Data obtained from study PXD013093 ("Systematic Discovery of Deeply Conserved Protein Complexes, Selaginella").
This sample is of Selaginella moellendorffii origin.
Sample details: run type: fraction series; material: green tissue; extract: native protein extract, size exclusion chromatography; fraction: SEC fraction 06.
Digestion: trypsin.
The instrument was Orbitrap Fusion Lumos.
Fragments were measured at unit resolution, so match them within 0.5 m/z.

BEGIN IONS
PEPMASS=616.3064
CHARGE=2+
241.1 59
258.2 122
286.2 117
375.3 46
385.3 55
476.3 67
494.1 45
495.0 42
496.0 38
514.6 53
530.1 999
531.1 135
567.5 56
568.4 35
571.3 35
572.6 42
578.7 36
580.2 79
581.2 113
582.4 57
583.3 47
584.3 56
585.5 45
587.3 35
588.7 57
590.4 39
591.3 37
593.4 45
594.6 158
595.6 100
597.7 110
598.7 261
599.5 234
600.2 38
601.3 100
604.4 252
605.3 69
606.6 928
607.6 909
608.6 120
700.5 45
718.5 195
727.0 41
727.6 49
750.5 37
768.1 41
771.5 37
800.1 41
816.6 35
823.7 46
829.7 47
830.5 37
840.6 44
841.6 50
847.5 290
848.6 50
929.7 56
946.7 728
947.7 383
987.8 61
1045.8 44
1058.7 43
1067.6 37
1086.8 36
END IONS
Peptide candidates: {"WVVENQTNNK": 0.99}
Formula: C53H82N16O18 | Explained intensity: 30% | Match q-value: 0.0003
Peak labels: 946.7 [y8]; 947.7 [y8 13C]; 847.5 [y7]; 604.4 [y5]; 718.5 [y6]; 258.2 [a2]; 286.2 [b2]; 605.3 [y5 13C]; 476.3 [y4]; 385.3 [b3]; 848.6 [y7 13C]; 375.3 [y3]; 700.5 [y6-H2O]; 1045.8 [y9]; 840.6 [b7-NH3]; 1067.6 [b9-H2O]